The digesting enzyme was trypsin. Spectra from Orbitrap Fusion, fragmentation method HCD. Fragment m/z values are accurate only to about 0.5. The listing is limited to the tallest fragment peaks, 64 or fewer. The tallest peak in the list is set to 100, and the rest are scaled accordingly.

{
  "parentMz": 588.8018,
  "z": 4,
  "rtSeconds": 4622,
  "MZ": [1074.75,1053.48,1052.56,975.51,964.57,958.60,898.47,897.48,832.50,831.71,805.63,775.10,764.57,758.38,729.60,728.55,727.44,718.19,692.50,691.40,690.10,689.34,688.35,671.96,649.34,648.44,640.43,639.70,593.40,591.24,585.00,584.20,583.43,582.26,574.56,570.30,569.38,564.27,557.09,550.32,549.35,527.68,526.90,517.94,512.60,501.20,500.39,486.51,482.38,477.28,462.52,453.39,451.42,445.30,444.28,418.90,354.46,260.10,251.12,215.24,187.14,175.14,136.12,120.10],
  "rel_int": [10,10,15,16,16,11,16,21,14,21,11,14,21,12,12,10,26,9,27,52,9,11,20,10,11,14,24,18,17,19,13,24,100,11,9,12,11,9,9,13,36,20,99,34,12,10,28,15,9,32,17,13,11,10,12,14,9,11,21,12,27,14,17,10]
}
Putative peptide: RHNNQGESELIVGNLTLNMGR (0.99)
Mods: none
Molecular formula: C96H162N34O33S
Error: +0.7 ppm
Bonds covered: 12 of 20
Precursor neutral mass: 2351.178 Da
What each peak is: 583.43 is b(10)++; 526.90 is b(9)++; 691.40 is y(6); 517.94 is b(9)-H2O++; 477.28 is y(4); 692.50 is y(6) M+1; 831.71 is b(15)++; 639.70 is b(11)++; 462.52 is b(8)++; 975.51 is y(9); 1052.56 is b(9); 775.10 is b(14)++; 418.90 is b(7)++; 175.14 is y(1); 1074.75 is y(10); 1053.48 is b(9) M+1; 718.19 is b(13)++; 354.46 is b(6)++